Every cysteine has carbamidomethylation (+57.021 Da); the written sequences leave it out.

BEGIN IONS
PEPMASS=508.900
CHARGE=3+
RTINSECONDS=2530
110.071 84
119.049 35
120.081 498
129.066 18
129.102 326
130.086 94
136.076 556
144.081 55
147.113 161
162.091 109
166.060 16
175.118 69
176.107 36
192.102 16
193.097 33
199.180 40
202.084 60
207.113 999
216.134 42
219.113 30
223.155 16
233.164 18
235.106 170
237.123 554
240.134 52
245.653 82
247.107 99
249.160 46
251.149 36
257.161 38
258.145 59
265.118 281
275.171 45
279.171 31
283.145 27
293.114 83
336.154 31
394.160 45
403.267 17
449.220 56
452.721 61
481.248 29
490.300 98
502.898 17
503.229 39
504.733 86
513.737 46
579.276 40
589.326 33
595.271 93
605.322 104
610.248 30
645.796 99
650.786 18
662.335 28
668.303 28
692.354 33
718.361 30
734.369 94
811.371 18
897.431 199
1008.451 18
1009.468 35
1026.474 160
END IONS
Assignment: SFTYEYEDSKQK
Confidence: 99%
Mods: none
Molecular formula: C68H97N15O25
Calculated monoisotopic mass: 1523.6780 Da
Bond coverage: 10 of 11
Source protein: Ankyrin repeat domain-containing protein 11 (ANKRD11, Q6UB99)
Residues: 656-667
Species: Homo sapiens
Measured neutral mass: 1523.678 Da
Peak identities:
imm. F 120.081
y1-H2O+ 129.102
y1-NH3+ 130.086
imm. Y 136.076
y1+ 147.113
a2+ 207.113
int SK 216.134
b2+ 235.106
int TY-CO 237.123
y4++ 245.653
int TY-H2O 247.107
y2-H2O+ 257.161
y2-NH3+ 258.145
int TY 265.118
y2+ 275.171
int YE 293.114
b3+ 336.154
int TYE 394.160
y3+ 403.267
y7++ 449.220
y4+ 490.300
precursor-H2O+++ 502.898
precursor-NH3+++ 503.229
y8-H2O++ 504.733
y8++ 513.737
y9++ 595.271
y5+ 605.322
b5-H2O+ 610.248
y10++ 645.796
y6+ 734.369
y7+ 897.431
y8-H2O+ 1008.451
y8+ 1026.474

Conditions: The sample analysed here came from Homo sapiens. Experimental condition: strain: LoVo. Protein digestion was performed with trypsin. Ions fragmented via HCD.